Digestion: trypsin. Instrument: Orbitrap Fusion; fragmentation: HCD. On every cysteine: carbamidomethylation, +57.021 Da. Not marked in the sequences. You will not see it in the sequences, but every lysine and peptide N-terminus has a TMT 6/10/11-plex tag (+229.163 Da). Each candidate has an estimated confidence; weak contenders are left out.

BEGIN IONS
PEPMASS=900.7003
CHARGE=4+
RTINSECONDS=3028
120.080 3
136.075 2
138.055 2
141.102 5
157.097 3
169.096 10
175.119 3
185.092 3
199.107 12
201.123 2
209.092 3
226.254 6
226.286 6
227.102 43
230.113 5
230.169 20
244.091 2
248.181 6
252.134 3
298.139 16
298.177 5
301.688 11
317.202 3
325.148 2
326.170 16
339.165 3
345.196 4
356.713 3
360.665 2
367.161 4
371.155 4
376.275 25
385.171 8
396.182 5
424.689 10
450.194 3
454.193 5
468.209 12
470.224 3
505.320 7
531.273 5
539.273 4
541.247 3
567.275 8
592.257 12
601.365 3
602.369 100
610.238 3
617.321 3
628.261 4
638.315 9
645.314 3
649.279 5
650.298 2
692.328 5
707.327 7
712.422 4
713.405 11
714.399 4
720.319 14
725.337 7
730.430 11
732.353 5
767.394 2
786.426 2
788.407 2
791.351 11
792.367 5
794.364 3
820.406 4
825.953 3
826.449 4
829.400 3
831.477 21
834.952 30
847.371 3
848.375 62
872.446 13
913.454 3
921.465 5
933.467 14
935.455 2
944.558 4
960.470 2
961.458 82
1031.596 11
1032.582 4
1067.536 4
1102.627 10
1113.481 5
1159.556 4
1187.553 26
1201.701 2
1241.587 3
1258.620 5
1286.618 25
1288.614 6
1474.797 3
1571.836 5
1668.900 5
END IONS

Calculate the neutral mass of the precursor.
First m/z − 1.00728, then × 4: 3598.772 Da.

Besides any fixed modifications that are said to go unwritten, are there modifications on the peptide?
No, there is none to report.

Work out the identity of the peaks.
ion	m/z
y3	602.369
b8	961.458
b7	848.375
internal-PE	227.102
y14++	834.952
b10	1187.553
y1	376.275
b11	1286.618
y5	831.477
cleaved tag	230.169
internal-PAE	298.139
internal-PEV	326.170
b5	720.319
a8	933.467
internal-PE-CO	199.107
b3	592.257
internal-PPGSE	468.209
y4-NH3	713.405
b6	791.351
y7	1031.596
y4	730.430
y3++	301.688
internal-PA	169.096
y8	1102.627
internal-PAES	385.171
internal-PPGSEV	567.275
y2	505.320
internal-PA-CO	141.102
b4	649.279
y14	1668.900
internal-TQ	230.113
a11	1258.620
y13	1571.836
y4-H2O	712.422
y14-NH3++	826.449
y6	944.558
internal-PGSE	371.155
a10	1159.556
internal-PPG	252.134
internal-SP-CO	157.097
internal-SPPG	339.165
internal-PE-H2O	209.092
y4-H2O++	356.713
y12	1474.797
internal-PGSEV	470.224
y14-H2O++	825.953
internal-SP	185.092
b1	317.202
internal-SL	201.123
y13++	786.426
y9	1201.701
internal-DGA	244.091

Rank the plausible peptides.
1. SCDGAAGLPEVPAESSSSPPGSEVASLTQPEK - very high

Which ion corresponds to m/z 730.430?
That peak, m/z 730.430, is y4: the last 4 residues (QPEK), charge 1+.

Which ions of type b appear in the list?
b1, b3, b4, b5, b6, b7, b8, b10 and b11.